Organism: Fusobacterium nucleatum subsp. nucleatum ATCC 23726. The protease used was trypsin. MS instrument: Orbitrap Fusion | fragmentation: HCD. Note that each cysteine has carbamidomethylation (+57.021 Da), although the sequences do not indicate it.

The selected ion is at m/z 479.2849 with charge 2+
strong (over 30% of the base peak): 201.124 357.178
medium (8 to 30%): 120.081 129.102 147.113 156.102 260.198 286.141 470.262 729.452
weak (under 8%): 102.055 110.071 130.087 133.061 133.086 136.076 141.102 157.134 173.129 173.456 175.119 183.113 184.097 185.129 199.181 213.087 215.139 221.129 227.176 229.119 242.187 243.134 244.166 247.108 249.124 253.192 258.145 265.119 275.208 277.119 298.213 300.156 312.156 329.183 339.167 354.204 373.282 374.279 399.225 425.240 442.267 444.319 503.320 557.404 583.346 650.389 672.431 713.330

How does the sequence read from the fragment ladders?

Converting the precursor at m/z 479.2849 (2+) to neutral mass gives 956.555 Da.

y ladder, read from the C-terminal end, beginning with water plus a proton (19.018):
y1 147.113: +128.095 = K
y2 260.198: +113.085 = L/I
y3 373.282: +113.084 = L/I
y4 444.319: +71.037 = A
y5 557.404: +113.085 = L/I
y6 672.431: +115.027 = D
y7 729.452: +57.021 = G
Interval from the last y ion to the full peptide (MH+): 228.11 = a gap that may be D + L/I, or E + V, or M + P (this step gives no order)

From the N-terminus, the b series, with one proton (1.007) as its origin:
b2 229.119: +228.112 = a gap that may be D + L/I, or E + V, or M + P (this step gives no order)
b3 286.141: +57.022 = G

The steps fix <228.112>GDLALLK, where a mass stands for residues that they leave open. Read L as L or I.

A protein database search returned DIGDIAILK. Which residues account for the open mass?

228.112 = DI (calculated 228.111)
Peptide mass: 956.554 Da (calculated).

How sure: very high
Marked peaks: y1-H2O (129.102), y1-NH3 (130.087), y1 (147.113), int(IA-CO) (157.134), int(IA) (185.129), int(IL-CO) (199.181), a2 (201.124), int(IL) (227.176), b2 (229.119), y2-H2O (242.187), a3 (258.145), y2 (260.198), b3 (286.141), int(IAI) (298.213), int(DIA) (300.156), int(GDIA) (357.178), y3 (373.282), int(IGDI) (399.225), y4 (444.319), y5 (557.404), y6 (672.431), y7 (729.452)